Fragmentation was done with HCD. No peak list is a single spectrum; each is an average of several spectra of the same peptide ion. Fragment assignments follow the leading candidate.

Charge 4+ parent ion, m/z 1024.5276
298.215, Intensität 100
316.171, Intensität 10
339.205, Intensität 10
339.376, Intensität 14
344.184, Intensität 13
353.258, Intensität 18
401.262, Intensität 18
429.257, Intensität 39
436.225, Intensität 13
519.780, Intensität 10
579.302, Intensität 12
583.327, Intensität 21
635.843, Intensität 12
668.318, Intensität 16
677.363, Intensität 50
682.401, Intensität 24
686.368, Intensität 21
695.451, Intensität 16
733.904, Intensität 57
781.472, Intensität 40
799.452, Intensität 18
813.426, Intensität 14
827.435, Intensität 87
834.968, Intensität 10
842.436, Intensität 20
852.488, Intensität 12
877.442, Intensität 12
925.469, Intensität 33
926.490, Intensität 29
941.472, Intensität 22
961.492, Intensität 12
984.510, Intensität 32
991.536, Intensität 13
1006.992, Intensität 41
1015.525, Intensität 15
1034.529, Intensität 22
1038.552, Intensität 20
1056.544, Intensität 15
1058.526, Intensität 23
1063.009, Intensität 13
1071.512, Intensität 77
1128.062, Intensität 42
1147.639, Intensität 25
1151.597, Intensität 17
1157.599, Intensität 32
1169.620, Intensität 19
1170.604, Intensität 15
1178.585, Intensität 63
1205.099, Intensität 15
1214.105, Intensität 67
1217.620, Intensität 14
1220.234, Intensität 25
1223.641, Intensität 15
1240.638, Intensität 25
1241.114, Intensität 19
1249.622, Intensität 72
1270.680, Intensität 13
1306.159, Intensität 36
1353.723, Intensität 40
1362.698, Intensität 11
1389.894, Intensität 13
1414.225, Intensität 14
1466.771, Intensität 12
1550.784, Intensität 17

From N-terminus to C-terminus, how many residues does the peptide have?
It has 37 residues.

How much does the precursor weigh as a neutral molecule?
The expression (m/z − 1.00728) × 4 evaluates to 4094.081 Da.

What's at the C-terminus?
Lysine (K)

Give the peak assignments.
y4 = 436.23, y6 +TM = 668.32, y9 +PII = 991.54, y10 +R = 1147.64, y15(2+) = 877.44, y16(2+) +Q = 941.47, y17(2+) +M = 1006.99, y18(2+) +E = 1071.51, y19(2+) +L = 1128.06, y20(2+) +T = 1178.59, y21(2+) +A = 1214.11, y22(2+) +A = 1249.62, y23(2+) +L = 1306.16, y24(2+) +L = 1362.70, b3 +IAL = 298.22, b4 +M = 429.26, b10 = 1058.53, b11 +V = 1157.60, b12 +L = 1270.68, y18-NH3(2+) = 1063.01, y21-H2O(2+) = 1205.10, y22-NH3(2+) = 1241.11, b13-H2O = 1353.72, a4 = 401.26, internal-ALM = 316.17, internal-TLE = 344.18

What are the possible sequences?
IALMPQSTSEVLTLLAATLEMQEQYADRPIITMSMAK
Certainty: 99%